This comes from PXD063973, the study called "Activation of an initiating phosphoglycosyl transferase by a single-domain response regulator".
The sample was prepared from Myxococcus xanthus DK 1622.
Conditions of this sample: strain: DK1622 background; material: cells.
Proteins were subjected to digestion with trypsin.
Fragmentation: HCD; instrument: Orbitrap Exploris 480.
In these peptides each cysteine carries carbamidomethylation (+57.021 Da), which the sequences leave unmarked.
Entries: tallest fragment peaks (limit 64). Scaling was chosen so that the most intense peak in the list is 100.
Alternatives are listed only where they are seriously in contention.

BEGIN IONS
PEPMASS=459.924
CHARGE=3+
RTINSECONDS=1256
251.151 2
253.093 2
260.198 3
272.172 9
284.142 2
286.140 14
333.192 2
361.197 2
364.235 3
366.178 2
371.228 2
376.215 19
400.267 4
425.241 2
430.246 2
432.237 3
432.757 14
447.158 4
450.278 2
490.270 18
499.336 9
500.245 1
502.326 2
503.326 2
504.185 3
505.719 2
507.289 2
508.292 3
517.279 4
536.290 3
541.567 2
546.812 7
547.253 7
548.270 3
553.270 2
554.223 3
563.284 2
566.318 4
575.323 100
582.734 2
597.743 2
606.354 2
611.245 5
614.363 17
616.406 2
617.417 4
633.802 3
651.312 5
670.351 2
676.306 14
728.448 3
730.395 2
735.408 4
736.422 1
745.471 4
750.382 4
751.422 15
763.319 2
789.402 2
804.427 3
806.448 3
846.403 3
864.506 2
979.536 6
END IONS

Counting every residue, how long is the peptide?
It contains 12 residues.

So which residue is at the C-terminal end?
R, that is, arginine.

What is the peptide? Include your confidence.
1. DIGIDLHDVKPR (0.90)

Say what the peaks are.
272.17 y2 +PR
400.27 y3 +K
499.34 y4 +V
614.36 y5 +D
751.42 y6 +H
376.22 y6(2+)
864.51 y7 +L
432.76 y7(2+)
979.54 y8 +D
490.27 y8(2+)
546.81 y9(2+) +I
575.32 y10(2+) +G
286.14 b3 +DIG
566.32 y10-H2O(2+)
251.15 internal LH
253.09 internal HD
366.18 internal DLH

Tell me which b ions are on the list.
b3.

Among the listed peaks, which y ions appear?
y2, y3, y4, y5, y6, y7, y8, y9 and y10.

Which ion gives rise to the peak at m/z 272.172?
m/z 272.172 is y2: the last 2 residues (PR), charge 1+.